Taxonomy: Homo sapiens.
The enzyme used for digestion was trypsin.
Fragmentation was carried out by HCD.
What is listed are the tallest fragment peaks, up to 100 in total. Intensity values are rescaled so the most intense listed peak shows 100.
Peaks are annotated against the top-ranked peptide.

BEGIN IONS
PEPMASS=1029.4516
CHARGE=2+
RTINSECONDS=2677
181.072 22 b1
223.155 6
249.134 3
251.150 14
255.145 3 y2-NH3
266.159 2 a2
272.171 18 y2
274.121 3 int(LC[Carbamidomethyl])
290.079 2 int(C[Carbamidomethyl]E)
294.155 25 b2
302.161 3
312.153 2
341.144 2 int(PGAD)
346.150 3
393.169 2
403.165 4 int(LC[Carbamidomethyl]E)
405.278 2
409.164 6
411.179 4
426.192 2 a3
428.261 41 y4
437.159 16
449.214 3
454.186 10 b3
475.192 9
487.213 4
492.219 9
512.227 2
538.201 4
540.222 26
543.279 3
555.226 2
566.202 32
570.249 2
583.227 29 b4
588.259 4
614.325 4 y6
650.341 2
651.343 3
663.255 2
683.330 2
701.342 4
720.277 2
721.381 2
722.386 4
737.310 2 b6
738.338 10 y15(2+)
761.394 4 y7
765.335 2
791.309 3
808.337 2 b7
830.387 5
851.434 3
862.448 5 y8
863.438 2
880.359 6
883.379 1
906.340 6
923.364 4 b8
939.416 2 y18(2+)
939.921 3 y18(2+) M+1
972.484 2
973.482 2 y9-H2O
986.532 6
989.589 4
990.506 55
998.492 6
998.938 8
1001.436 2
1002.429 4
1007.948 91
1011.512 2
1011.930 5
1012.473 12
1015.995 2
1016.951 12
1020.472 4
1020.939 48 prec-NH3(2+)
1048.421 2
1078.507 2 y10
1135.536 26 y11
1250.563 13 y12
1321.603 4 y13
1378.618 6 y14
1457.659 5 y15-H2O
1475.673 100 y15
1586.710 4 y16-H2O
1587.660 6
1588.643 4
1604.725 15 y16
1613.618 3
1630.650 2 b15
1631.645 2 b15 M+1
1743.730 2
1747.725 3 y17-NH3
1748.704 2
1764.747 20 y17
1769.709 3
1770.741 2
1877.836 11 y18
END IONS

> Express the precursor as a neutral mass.
Using (m/z − 1.00728) × 2, the mass is 2056.889 Da.

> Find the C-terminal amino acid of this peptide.
Arginine [R].

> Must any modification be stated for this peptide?
Yes, the peptide carries carbamylation on the N-terminus and carbamidomethylation on C3.

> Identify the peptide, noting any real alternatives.
1. [Carbamyl]-HLC[Carbamidomethyl]EPGADGSETFADGVPR (secure, 99%)

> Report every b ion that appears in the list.
b1, b2, b3, b4, b6, b7, b8 and b15.